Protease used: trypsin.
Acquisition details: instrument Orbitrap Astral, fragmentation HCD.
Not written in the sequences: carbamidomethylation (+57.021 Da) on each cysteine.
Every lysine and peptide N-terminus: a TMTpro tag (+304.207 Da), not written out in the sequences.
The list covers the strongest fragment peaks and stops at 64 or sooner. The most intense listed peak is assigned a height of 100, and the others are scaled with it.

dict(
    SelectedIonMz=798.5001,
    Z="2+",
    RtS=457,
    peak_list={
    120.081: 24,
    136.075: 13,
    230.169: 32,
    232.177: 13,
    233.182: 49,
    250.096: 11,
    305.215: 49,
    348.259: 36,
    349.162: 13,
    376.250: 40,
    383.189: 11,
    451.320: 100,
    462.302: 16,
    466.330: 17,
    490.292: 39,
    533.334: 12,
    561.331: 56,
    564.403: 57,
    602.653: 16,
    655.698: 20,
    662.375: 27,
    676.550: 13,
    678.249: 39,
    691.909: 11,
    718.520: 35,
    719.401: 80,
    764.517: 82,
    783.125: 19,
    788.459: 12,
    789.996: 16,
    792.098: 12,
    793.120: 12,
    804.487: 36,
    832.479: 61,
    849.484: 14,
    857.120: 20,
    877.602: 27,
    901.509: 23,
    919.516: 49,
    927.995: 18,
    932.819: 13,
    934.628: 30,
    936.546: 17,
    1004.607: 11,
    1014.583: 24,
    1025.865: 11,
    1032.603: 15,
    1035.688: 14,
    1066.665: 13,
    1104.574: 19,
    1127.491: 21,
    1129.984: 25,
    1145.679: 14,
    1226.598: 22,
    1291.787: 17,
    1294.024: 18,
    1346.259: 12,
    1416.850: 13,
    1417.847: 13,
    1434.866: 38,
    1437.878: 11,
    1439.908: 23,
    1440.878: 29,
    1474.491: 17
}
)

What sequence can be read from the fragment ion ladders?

At charge 2+, a precursor m/z of 798.5001 gives a neutral mass of 1594.986 Da.

From a start of water plus a proton (19.018), the y ions read from the C-terminal end:
y1 451.320: +432.302 = K(+304.21)
y2 564.403: +113.083 = L/I
y4 764.517: +200.114 = possibly L/I + S, or T + V (order not shown)
y5 877.602: +113.085 = L/I
y6 934.628: +57.026 = G
y7 1035.688: +101.060 = T
Gap between the last y ion and the whole peptide (MH+): 560.30 = perhaps Q + Q, after taking off the terminal +304.21

b series, reading in from the N-terminus, initial value a proton (1.007):
b1 376.250: +375.243 = A with the terminal +304.21
b2 490.292: +114.042 = N
b3 561.331: +71.039 = A
b4 662.375: +101.044 = T
b5 719.401: +57.026 = G
b6 832.479: +113.078 = L/I
b7 919.516: +87.037 = S
b8 1032.603: +113.087 = L/I
b9 1145.679: +113.076 = L/I
Going from the last b ion to the whole peptide (MH+ minus water): 432.30 = K(+304.21)

Result: ANATGISLIK, 1594.990 Da (calculated). The steps do not tell L from I, so the letters chosen there are not shown by the ladders.

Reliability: 99%
Marked peaks:
- y1, 451.320
- y4, 764.517
- b5, 719.401
- b6, 832.479
- y2, 564.403
- b3, 561.331
- b7, 919.516
- cleaved tag, 305.215
- b1, 376.250
- b2, 490.292
- a6, 804.487
- a1, 348.259
- y6, 934.628
- y5, 877.602
- b4, 662.375
- b8-H2O, 1014.583
- b7-H2O, 901.509
- a2, 462.302
- precursor-NH3++, 789.996
- b8, 1032.603
- b9, 1145.679
- y7, 1035.688
- a3, 533.334
- a8, 1004.607